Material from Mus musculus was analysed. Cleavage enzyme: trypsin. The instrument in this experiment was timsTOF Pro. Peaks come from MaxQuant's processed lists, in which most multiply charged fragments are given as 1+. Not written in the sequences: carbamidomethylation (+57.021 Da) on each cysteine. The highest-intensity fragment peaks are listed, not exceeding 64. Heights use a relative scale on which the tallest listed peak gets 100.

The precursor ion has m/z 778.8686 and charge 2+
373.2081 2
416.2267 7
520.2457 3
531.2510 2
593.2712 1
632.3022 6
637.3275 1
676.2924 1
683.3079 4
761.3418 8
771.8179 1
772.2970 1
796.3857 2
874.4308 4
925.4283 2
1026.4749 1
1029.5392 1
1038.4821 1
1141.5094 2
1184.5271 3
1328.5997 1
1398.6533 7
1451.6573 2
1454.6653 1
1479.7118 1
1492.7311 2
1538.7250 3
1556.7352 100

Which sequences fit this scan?
SAK(hib)M(ox)YLETDPSGR (0.90)

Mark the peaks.
416.2267 y4, 531.2510 y5, 632.3022 y6, 761.3418 y7, 874.4308 y8, 1184.5271 y10, 1398.6533 y11, 373.2081 b3, 520.2457 b4, 683.3079 b5, 796.3857 b6, 925.4283 b7, 1026.4749 b8, 1141.5094 b9, 1451.6573 y12-H2O, 1556.7352 parent

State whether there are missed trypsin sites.
Zero.

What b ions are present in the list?
b3, b4, b5, b6, b7, b8 and b9.

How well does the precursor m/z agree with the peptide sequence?
The theoretical m/z is 778.8667, which gives an error of +2.5 ppm.